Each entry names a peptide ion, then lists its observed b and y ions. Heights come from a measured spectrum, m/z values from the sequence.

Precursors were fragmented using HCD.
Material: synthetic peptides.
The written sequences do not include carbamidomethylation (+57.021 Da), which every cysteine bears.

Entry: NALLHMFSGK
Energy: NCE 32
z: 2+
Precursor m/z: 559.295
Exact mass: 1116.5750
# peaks
147.113 (Intensität 58) <y_1>
186.087 (Intensität 94) <b_2>
204.134 (Intensität 25) <y_2>
291.166 (Intensität 22) <y_3>
299.171 (Intensität 100) <b_3>
353.671 (Intensität 29) <y_6++>
410.213 (Intensität 27) <y_7++>
412.255 (Intensität 11) <b_4>
414.215 (Intensität 4) <b_7++>
438.235 (Intensität 39) <y_4>
466.755 (Intensität 43) <y_8++>
502.273 (Intensität 34) <y_9++>
549.314 (Intensität 15) <b_5>
569.275 (Intensität 55) <y_5>
680.355 (Intensität 21) <b_6>
706.334 (Intensität 100) <y_6>
819.418 (Intensität 95) <y_7>
932.502 (Intensität 45) <y_8>

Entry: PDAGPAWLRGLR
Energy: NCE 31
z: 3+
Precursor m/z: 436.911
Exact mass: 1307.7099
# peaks
175.119 (Intensität 8) <y_1>
213.087 (Intensität 14) <b_2>
251.166 (Intensität 1) <y_4++>
284.124 (Intensität 3) <b_3>
288.203 (Intensität 1) <y_2>
307.708 (Intensität 1) <y_5++>
341.146 (Intensität 1) <b_4>
345.224 (Intensität 3) <y_3>
400.748 (Intensität 1) <y_6++>
436.267 (Intensität 2) <y_7++>
438.198 (Intensität 1) <b_5>
484.793 (Intensität 13) <y_8++>
501.326 (Intensität 1) <y_4>
509.235 (Intensität 1) <b_6>
513.304 (Intensität 25) <y_9++>
548.822 (Intensität 97) <y_10++>
567.806 (Intensität 1) <b_11++>
606.336 (Intensität 100) <y_11++>
614.410 (Intensität 1) <y_5>
695.315 (Intensität 1) <b_7>
800.489 (Intensität 1) <y_6>
871.526 (Intensität 1) <y_7>
968.579 (Intensität 1) <y_8>

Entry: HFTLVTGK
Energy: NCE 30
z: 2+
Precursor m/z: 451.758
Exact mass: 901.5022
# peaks
147.113 (Intensität 53) <y_1>
204.134 (Intensität 67) <y_2>
285.135 (Intensität 100) <b_2>
305.182 (Intensität 87) <y_3>
350.195 (Intensität 4) <b_6++>
386.182 (Intensität 19) <b_3>
404.250 (Intensität 24) <y_4>
499.266 (Intensität 40) <b_4>
517.334 (Intensität 10) <y_5>
598.335 (Intensität 32) <b_5>
618.382 (Intensität 71) <y_6>
699.382 (Intensität 7) <b_6>
756.404 (Intensität 6) <b_7>
765.451 (Intensität 68) <y_7>